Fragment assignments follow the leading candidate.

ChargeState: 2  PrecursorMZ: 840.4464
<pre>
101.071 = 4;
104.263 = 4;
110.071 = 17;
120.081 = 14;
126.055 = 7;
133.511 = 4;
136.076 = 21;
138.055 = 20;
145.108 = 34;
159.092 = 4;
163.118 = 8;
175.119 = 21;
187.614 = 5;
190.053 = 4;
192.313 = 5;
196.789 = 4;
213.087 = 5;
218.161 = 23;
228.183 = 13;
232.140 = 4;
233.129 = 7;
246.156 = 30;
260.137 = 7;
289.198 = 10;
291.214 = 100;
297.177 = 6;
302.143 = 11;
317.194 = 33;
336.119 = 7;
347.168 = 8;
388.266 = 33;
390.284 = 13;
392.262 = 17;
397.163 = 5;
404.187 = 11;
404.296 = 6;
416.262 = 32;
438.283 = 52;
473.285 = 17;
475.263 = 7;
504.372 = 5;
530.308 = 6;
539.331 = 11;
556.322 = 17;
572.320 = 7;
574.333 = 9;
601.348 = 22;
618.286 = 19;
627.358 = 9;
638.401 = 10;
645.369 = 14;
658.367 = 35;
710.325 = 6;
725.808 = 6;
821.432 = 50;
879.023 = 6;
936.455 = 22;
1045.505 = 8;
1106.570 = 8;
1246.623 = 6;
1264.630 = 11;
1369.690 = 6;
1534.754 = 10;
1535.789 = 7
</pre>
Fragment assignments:
ion	m/z
y1	291.214
y2	438.283
y3	601.348
y4	658.367
y5	821.432
y6	936.455
y8	1106.570
y10	1264.630
b1	246.156
b2	317.194
b3	416.262
b4	473.285
b5	574.333
b6	645.369
y10-H2O	1246.623
b5-H2O	556.322
b6-H2O	627.358
a1	218.161
a2	289.198
a3	388.266
internal DYG	336.119
imm F	120.081
imm Y	136.076
cleaved tag	145.108
First choice: [iTRAQ4plex]-TAVGTAVDYGYFK[iTRAQ4plex] (prob. 0.99)
Modified residues: an iTRAQ 4-plex tag on the N-terminus and an iTRAQ 4-plex tag on K13
Precursor mass error: -1.6 ppm
Protein's organism: Mus musculus
Neutral mass: 1678.878 Da
Residues the ladder does not order: none

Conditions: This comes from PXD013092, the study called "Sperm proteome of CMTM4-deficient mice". Sample source (organism): Mus musculus. Experimental condition: material: sperm; itraq mix: Cmtm4 knockout and wild type. Protease for the digest: trypsin. Recorded on Q Exactive.